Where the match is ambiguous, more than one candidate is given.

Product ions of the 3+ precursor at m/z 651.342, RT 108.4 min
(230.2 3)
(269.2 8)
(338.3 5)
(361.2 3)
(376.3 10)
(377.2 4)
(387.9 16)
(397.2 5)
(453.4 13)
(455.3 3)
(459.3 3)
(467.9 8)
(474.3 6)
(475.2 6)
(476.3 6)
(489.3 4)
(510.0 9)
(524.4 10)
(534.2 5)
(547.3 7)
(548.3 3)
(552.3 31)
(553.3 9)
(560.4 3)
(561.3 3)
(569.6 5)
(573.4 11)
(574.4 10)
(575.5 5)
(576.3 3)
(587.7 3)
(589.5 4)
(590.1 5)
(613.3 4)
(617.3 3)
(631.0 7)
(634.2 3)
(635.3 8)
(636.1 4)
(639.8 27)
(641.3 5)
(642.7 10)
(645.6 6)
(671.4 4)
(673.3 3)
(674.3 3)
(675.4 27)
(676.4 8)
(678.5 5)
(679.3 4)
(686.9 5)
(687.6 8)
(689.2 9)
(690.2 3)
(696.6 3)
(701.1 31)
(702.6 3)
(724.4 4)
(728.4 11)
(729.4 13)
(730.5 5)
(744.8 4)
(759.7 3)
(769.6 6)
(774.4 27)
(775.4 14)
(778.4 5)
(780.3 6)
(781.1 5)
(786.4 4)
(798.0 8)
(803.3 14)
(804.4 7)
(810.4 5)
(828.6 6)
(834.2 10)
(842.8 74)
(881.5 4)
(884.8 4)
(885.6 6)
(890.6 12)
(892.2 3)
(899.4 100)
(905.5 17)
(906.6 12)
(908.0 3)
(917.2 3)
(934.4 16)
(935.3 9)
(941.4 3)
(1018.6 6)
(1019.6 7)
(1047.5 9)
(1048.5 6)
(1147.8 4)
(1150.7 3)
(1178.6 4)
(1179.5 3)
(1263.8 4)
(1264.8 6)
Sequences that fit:
#1 [TMT6plex]-FVAQVMIMNHPGEIH 0.99
Chemical formula: C85[13C]4H139N22[15N]O22S2; Bonds covered: 11 of 14; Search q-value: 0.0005; Specificity: one end was not made by the enzyme
Ion assignments: 269.2 (y2 +IH), 455.3 (y4 +GE), 552.3 (y5 +P), 689.2 (y6 +H), 803.3 (y7 +N), 934.4 (y8 +M), 467.9 (y8^2+), 1047.5 (y9 +I), 524.4 (y9^2+), 1178.6 (y10 +M), 547.3 (b3 +[TMT6plex]-FVA), 675.4 (b4 +Q), 774.4 (b5 +V), 905.5 (b6 +M), 453.4 (b6^2+), 1018.6 (b7 +I), 510.0 (b7^2+), 1263.8 (b9 +MN), 701.1 (b10^2+ +H), 842.8 (b13^2+ +PGE), 899.4 (b14^2+ +I), 548.3 (b3 isotope), 553.3 (y5 isotope), 676.4 (b4 isotope), 690.2 (y6 isotope), 775.4 (b5 isotope), 804.4 (y7 isotope), 906.6 (b6 isotope), 935.3 (y8 isotope), 1048.5 (y9 isotope), 1179.5 (y10 isotope)

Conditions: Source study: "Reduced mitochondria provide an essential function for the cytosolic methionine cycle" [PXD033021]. The sample was taken from Paratrimastix pyriformis. Experimental condition: material: cells; tmt channels: differential centrifugation subcellular fractions (LOPIT). Digestion protease: trypsin. Precursors were fragmented using CID; instrument: Orbitrap Fusion. Fragments were measured at unit resolution, so match them within 0.5 m/z.